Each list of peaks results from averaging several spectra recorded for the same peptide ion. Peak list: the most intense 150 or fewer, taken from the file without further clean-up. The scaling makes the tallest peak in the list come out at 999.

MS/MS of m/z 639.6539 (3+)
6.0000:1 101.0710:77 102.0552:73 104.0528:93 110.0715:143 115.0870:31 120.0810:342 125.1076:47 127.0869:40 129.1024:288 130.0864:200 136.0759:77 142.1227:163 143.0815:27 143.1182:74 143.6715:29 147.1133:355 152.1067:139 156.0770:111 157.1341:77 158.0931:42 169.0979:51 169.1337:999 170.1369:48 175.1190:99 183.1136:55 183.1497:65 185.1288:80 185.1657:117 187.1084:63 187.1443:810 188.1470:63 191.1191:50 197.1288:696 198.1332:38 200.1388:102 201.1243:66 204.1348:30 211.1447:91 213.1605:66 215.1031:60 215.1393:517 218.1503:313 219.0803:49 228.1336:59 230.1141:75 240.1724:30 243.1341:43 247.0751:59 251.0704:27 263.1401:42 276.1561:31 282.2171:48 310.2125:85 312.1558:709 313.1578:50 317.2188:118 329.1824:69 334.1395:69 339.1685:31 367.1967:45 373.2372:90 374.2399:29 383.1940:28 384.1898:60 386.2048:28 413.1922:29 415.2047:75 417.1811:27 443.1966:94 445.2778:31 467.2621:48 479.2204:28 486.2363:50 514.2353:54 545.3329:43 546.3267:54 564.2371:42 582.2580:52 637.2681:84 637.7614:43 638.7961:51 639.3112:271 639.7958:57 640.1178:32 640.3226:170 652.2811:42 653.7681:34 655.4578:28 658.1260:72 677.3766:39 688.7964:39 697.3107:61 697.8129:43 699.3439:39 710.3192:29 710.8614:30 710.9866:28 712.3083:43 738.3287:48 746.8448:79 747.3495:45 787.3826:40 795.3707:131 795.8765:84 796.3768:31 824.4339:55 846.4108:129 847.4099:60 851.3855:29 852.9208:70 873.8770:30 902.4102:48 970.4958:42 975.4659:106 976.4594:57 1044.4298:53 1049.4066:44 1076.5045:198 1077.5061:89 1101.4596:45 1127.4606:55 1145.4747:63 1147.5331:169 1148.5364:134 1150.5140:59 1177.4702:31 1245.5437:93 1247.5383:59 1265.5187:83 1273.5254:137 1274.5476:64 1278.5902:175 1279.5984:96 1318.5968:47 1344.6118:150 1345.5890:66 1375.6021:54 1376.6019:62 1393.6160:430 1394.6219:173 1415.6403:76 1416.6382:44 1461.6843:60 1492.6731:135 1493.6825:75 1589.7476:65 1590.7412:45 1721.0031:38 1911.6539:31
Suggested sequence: LTIPVDMATEFMTQVAK, carrying a sodium ion in place of a proton (+21.982 Da) at an undetermined site (confident)
Peak assignments:
- 187.1443: a2+
- 312.1558: internal-PVD
- 197.1288: b2-H2O+
- 215.1393: b2+
- 1393.6160: y12+
- 147.1133: y1+
- 120.0810: Imm-F
- 218.1503: y2+
- 129.1024: y1-H2O+
- 130.0864: y1-NH3+
- 1076.5045: y9+
- 1278.5902: y11+
- 1394.6219: y12+ iso1
- 1147.5331: y10+
- 1492.6731: y13+
- 1148.5364: y10+ iso1
- 795.3707: y14++
- 317.2188: y3+
- 975.4659: y8+
- 200.1388: y2-H2O+
- 1279.5984: y11+ iso1
- 443.1966: internal-PVDM
- 104.0528: Imm-M
- 211.1447: internal-IP
- 1077.5061: y9+ iso1
- 310.2125: b3-H2O+
- 795.8765: y14++ iso1
- 746.8448: y13++
- 101.0710: Imm-Q
- 230.1141: internal-TQ
- 1493.6825: y13+ iso1
- 329.1824: internal-TQV
- 201.1243: y2-NH3+
- 183.1497: internal-IP-CO
- 1589.7476: y14+
- 187.1084: internal-VD-CO
- 188.1470: a2+ iso1
- 1376.6019: y12-NH3+
- 697.3107: y12++
- 215.1031: internal-VD
- 247.0751: internal-DM
- 228.1336: internal-QV
- 976.4594: y8+ iso1
- 824.4339: y7+
- 1375.6021: y12-H2O+
- 514.2353: internal-PVDMA
- 546.3267: y5+
- 313.1578: internal-PVD iso1
- 219.0803: internal-DM-CO
- 738.3287: y13-NH3++
- 747.3495: y13++ iso1
- 1590.7412: y14+ iso1
- 697.8129: y12++ iso1
- 688.7964: y12-NH3++
- 198.1332: b2-H2O+ iso1
- 445.2778: y4+
- 796.3768: y14++ iso2
- 417.1811: internal-VDMA

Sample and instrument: The biological source of the sample is Escherichia coli. The method of fragmentation was HCD.